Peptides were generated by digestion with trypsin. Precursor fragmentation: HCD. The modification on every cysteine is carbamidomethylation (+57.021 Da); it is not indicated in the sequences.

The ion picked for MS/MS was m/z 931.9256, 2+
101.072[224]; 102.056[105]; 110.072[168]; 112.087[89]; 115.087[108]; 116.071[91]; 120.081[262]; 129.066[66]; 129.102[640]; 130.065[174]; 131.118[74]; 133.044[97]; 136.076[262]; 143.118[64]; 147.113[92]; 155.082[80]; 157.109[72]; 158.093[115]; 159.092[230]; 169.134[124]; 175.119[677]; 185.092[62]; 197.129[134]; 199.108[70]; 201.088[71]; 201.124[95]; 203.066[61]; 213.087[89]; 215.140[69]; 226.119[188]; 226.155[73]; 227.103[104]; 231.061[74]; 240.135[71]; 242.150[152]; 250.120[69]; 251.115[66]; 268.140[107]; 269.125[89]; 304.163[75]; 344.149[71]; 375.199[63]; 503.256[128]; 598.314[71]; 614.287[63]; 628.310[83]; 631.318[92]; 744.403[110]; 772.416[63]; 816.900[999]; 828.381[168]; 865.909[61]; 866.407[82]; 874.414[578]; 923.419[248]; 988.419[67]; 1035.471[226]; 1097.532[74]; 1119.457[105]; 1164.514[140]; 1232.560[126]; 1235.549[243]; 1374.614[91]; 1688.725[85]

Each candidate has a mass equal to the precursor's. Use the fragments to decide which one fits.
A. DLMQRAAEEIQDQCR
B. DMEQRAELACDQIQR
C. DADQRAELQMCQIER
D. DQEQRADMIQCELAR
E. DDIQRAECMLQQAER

Answer: E
Match counts for b and y ions: 3 for A, 3 for B, 4 for C, 3 for D and 19 for E.

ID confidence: 0.99
Interpreted peaks:
ion	m/z
immonium Q	101.072
immonium E	102.056
immonium R-17	112.087
immonium C(cam)	133.044
y1-18	157.109
y1-17	158.093
y1	175.119
internal-AE	201.088
a2	203.066
b2	231.061
internal-IQ	242.150
y2	304.163
b3	344.149
y3	375.199
y4	503.256
y5-17	614.287
b5	628.310
y5	631.318
y6	744.403
y13(2+)	816.900
b7	828.381
y14-17(2+)	865.909
y14-17(2+) iso1	866.407
y14(2+)	874.414
prec-17(2+)	923.419
b8	988.419
y8	1035.471
b9	1119.457
y9	1164.514
b10	1232.560
y10	1235.549
y11-17	1374.614
b14	1688.725